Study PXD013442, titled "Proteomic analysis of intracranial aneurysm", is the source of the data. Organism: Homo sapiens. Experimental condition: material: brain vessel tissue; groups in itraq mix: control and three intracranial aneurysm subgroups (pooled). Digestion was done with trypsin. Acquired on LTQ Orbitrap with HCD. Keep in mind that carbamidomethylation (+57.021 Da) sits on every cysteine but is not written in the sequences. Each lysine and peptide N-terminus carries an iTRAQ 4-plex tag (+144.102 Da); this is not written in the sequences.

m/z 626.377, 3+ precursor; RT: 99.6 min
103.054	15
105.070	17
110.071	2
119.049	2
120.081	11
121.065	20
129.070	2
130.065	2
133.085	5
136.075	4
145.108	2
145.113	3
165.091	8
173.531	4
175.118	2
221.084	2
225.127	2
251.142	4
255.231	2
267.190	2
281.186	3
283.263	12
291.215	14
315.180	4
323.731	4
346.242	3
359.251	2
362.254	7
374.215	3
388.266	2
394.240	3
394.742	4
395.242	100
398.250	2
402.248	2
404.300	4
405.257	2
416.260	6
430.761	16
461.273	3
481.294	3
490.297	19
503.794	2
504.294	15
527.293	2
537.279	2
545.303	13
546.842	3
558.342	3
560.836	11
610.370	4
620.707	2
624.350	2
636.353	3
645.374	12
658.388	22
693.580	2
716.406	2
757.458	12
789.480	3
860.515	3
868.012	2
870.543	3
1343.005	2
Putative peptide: SGKLDAFLVLEQLR [confident]
Modified residues: only the fixed ones
Share of listed intensity explained: 51%
Neutral mass: 1876.109 Da
Interpreted peaks:
103.054	15 = unknown
105.070	17 = unknown
110.071	2 = unknown
119.049	2 = unknown
120.081	11 = F immonium
121.065	20 = unknown
129.070	2 = unknown
130.065	2 = unknown
133.085	5 = unknown
136.075	4 = unknown
145.108	2 = unknown
145.113	3 = unknown
165.091	8 = unknown
173.531	4 = unknown
175.118	2 = y1
221.084	2 = unknown
225.127	2 = unknown
251.142	4 = unknown
255.231	2 = unknown
267.190	2 = unknown
281.186	3 = b3^2+
283.263	12 = unknown
291.215	14 = unknown
315.180	4 = unknown
323.731	4 = unknown
346.242	3 = unknown
359.251	2 = unknown
362.254	7 = unknown
374.215	3 = unknown
388.266	2 = unknown
394.240	3 = unknown
394.742	4 = unknown
395.242	100 = b5^2+
398.250	2 = y3-18
402.248	2 = unknown
404.300	4 = unknown
405.257	2 = unknown
416.260	6 = y3
430.761	16 = b6^2+
461.273	3 = unknown
481.294	3 = unknown
490.297	19 = unknown
503.794	2 = unknown
504.294	15 = b7^2+
527.293	2 = y4-18
537.279	2 = unknown
545.303	13 = y4
546.842	3 = unknown
558.342	3 = internal GKLD
560.836	11 = b8^2+
610.370	4 = b9^2+
620.707	2 = precursor-17^3+
624.350	2 = unknown
636.353	3 = unknown
645.374	12 = unknown
658.388	22 = y5
693.580	2 = unknown
716.406	2 = unknown
757.458	12 = y6
789.480	3 = b5
860.515	3 = b6
868.012	2 = unknown
870.543	3 = y7
1343.005	2 = unknown